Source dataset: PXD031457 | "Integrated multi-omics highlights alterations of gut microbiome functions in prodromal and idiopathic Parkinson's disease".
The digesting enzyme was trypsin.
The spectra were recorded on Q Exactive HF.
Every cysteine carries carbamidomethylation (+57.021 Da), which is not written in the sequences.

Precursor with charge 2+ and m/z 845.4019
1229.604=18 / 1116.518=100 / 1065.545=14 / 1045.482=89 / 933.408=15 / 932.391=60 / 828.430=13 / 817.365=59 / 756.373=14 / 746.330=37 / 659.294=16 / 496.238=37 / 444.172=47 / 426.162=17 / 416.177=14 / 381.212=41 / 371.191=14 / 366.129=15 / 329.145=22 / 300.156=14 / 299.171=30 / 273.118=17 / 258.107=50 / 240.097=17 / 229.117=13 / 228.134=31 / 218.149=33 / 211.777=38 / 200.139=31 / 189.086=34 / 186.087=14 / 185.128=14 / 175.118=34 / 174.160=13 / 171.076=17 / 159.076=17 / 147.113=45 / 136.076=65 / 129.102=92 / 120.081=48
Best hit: TSSANLALDASYDYAK
Assignment confidence: 0.99
Modifications: none
Mass error: -0.1 ppm
Intensity explained: 83%
Precursor neutral mass: 1688.789 Da
Order not fixed by the main ion series: T1-S2, S3-N5
Peak identities: 129.102 -> y1-18, 136.076 -> imm. Y, 147.113 -> y1, 159.076 -> int. SA, 171.076 -> b2-18, 185.128 -> int. LA, 186.087 -> int. AN, 189.086 -> b2, 200.139 -> y2-18, 218.149 -> y2, 228.134 -> int. NL, 229.117 -> int. LD, 258.107 -> b3-18, 273.118 -> int. SAN, 299.171 -> int. ANL, 300.156 -> int. ALD, 329.145 -> b4-18, 366.129 -> int. SYD, 371.191 -> int. ALDA, 381.212 -> y3, 444.172 -> b5-17, 496.238 -> y4, 659.294 -> y5, 746.330 -> y6, 817.365 -> y7, 932.391 -> y8, 933.408 -> y8 iso1, 1045.482 -> y9, 1116.518 -> y10, 1229.604 -> y11